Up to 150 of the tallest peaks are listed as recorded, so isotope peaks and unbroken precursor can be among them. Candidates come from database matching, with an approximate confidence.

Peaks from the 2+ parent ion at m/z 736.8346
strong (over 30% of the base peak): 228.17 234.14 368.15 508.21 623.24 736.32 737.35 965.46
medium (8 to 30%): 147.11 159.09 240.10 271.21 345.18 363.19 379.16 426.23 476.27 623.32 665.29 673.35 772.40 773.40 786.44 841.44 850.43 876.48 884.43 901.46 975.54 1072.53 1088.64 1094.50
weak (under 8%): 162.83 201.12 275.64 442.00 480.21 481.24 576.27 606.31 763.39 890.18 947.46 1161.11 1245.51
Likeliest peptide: KVC(triox)EDLNM(ox)LESK [probable, 90%]
Chemical formula: C58H101N15O25S2
Theoretical neutral mass: 1471.6534 Da
Mass error: +0.8 ppm
Bond coverage: 9 of 11
Taxon: Caenorhabditis elegans
Residues the ladder does not order: K1-V2, L6-N7
Assigned peaks: 147.11 y1, 228.17 b2, 234.14 y2, 345.18 y3-18, 363.19 y3, 379.16 b3, 476.27 y4, 480.21 a4, 508.21 b4, 623.24 b5, 623.32 y5, 673.35 y6-64, 850.43 y7, 901.46 y8-64, 947.46 y8-18, 965.46 y8, 1094.50 y9, 1245.51 y10

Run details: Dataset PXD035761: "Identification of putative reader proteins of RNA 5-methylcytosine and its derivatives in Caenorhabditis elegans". Origin (species): Caenorhabditis elegans. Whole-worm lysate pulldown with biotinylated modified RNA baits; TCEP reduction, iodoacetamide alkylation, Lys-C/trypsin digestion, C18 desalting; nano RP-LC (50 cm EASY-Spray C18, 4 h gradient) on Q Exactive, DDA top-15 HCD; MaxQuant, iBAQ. The sample: material: whole worm lysate, RNA bait pulldown; time: gravid adult; medium: NGM plates with E. coli HB101. Digestion enzyme: trypsin. The instrument used was Q Exactive. Fragment peaks have been charge-reduced to 1+ wherever their charge could be determined.